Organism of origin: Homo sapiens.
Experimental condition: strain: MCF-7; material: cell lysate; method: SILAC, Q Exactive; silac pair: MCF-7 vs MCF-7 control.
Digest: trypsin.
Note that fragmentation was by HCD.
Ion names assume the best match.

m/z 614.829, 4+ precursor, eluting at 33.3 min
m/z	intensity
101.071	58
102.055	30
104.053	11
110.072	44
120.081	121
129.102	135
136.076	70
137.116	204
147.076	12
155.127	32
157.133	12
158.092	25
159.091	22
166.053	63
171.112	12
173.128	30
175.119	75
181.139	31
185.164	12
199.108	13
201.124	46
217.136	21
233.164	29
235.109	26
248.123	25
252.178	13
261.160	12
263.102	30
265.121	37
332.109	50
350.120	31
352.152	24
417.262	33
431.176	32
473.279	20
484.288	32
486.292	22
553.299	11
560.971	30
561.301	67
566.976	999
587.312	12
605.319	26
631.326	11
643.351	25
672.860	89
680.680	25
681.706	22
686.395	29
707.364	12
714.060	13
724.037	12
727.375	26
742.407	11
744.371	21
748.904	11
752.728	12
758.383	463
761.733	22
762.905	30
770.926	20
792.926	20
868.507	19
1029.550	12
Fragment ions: imm Q = 101.071, imm E = 102.055, imm F = 120.081, y1-NH3 = 158.092, int(GL) = 171.112, y1 = 175.119, int(PT) = 199.108, a2 = 233.164, b2 = 261.160, b3 = 417.262, y4 = 473.279, y14^3+ = 566.976, b10^2+ = 605.319, b5 = 643.351, y11^2+ = 672.860, y17^3+ = 680.680, y12-NH3^2+ = 742.407, b6 = 758.383, y13-NH3^2+ = 792.926
Best candidate: FLRPEDPTRPSRFQQQQGLR - good, 90%
Theoretical neutral mass: 2455.2833 Da
Share of listed intensity explained: 59%
Bond coverage: 8 of 19
Species: Homo sapiens
Observed mass: 2455.287 Da
Residues the ladder does not order: F1-L2, P4-E5, P7-R9, S11-Q16, Q17-L19